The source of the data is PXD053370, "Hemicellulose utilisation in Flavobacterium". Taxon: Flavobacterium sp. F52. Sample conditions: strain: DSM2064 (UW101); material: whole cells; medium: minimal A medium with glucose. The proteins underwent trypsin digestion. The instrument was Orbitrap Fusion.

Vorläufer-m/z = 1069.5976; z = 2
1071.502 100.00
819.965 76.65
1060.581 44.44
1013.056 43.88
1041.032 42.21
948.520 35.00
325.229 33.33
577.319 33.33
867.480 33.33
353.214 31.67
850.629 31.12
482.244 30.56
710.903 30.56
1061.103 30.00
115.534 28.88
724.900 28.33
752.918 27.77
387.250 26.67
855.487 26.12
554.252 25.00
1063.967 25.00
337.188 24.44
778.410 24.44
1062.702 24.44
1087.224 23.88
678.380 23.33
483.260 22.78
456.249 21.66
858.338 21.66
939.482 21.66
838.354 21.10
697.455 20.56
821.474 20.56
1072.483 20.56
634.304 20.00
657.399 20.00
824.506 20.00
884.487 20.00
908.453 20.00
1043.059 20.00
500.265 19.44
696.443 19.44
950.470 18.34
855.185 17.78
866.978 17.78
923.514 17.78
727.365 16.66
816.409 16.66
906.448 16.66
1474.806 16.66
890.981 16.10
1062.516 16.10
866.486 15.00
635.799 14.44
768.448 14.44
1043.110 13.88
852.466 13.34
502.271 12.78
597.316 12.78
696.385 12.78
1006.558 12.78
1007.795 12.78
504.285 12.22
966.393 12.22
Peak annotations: 577.319 [y5]; 819.965 [y15^2]; 855.487 [y16^2 +A]; 1013.056 [y19^2 +TVD]; 500.265 [b5]; 597.316 [b6 +P]; 696.385 [b7 +V]; 724.900 [b14^2]; 678.380 [b7-18]; 866.486 [b17-18^2]; 866.978 [b17-17^2]; 923.514 [b18-17^2]; 1060.581 [p-18^2]; 1061.103 [p-17^2]; 867.480 [b17-17^2 M+1]
Best hit: LTVDAPVKPELVEGITSIEK
Certainty: probable, 90%
Runners-up: none in contention
Mods: none | Precursor error: -3.5 ppm | Intensity explained: 28% | Cleavages seen: 7 of 19 | Observed mass: 2137.181 Da | Stretches of unproven order: T2-D4, K8-G14, T16-K20